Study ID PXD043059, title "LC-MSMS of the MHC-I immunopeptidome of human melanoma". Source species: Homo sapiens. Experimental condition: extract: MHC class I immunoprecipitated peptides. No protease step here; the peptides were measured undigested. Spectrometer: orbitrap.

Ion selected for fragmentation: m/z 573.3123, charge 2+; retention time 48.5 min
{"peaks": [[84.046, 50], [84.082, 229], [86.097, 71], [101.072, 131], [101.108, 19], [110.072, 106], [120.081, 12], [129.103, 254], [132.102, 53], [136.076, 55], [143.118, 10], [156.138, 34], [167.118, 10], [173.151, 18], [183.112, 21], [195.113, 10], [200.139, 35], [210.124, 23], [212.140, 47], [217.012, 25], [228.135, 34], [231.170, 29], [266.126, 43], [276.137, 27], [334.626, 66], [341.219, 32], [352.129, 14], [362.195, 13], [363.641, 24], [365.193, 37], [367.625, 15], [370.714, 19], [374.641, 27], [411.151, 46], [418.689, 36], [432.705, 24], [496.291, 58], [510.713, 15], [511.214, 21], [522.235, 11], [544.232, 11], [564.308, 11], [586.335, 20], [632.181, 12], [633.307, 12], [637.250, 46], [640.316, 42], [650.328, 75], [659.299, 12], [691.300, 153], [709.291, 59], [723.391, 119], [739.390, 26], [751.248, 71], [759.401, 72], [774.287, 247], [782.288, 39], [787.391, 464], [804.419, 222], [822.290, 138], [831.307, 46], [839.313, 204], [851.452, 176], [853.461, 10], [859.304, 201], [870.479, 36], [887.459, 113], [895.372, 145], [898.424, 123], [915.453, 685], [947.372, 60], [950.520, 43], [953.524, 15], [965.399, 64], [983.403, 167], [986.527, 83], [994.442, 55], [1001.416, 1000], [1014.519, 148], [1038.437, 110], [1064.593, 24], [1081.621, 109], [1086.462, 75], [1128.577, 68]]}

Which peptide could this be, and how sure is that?
KM(ox)FQVHQVL
Posterior probability: 0.99

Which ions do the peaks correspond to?
132.102 y1, 231.170 y2, 496.291 y4, 870.479 y7, 276.137 b2, 650.328 b5, 787.391 b6, 915.453 b7, 1014.519 b8, 341.219 y3-H2O, 853.461 y7-NH3, 953.524 y8-CH4SO, 212.140 b2-CH4SO, 586.335 b5-CH4SO, 633.307 b5-NH3, 723.391 b6-CH4SO, 851.452 b7-CH4SO, 898.424 b7-NH3, 950.520 b8-CH4SO, 101.108 a1, 759.401 a6, 887.459 a7, 986.527 a8, 564.308 p-H2O²⁺, 365.193 internal QVH, 522.235 internal M(ox)FQV, 84.046 Q-NH3 immonium, 84.082 K-NH3 immonium, 86.097 L/I immonium, 101.072 Q immonium, 110.072 H immonium, 120.081 F immonium

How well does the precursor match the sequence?
theoretical_mz=573.3104; error=+3.3 ppm.

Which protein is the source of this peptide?
Ubiquitin-associated domain-containing protein 2 (UBAC2, Q8NBM4), residues 196 to 204.

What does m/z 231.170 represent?
m/z 231.170 is y2: the last 2 residues (VL), charge 1+.